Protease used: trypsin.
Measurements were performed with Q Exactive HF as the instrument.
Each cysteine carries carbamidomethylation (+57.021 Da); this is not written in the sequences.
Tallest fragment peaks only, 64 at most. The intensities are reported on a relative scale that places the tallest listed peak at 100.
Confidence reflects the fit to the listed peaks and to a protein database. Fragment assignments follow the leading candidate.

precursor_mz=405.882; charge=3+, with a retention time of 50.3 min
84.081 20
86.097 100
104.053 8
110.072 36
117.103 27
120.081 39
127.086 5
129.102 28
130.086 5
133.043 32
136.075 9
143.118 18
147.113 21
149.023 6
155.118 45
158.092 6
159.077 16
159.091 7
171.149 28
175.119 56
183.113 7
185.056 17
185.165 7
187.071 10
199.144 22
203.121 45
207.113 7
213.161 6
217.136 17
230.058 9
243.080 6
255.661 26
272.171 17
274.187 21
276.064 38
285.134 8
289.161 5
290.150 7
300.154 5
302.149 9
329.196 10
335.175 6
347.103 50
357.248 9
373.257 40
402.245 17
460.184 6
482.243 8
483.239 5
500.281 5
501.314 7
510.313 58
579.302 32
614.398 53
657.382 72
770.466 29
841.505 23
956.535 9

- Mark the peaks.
  175.119 y1
274.187 y2
373.257 y3
510.313 y4
255.661 y4^2
657.382 y5
329.196 y5^2
770.466 y6
841.505 y7
956.535 y8
158.092 y1-NH3
159.077 internal DA-CO
171.149 internal VV-CO
187.071 internal DA
199.144 internal VV
276.064 internal CD
285.134 internal FH
300.154 internal DAL
347.103 internal CDA
460.184 internal CDAL
86.097 immonium L/I
110.072 immonium H
120.081 immonium F
133.043 immonium C(cam)

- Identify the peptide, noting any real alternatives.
  VCDALFHVVR
P(correct): 0.99
Close rivals: nothing close

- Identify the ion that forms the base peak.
  Assignment for m/z 86.097: immonium L/I, i.e. the immonium ion of leucine or isoleucine.

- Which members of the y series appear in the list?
  y1, y2, y3, y4, y5, y6, y7 and y8.

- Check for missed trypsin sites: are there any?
  None present.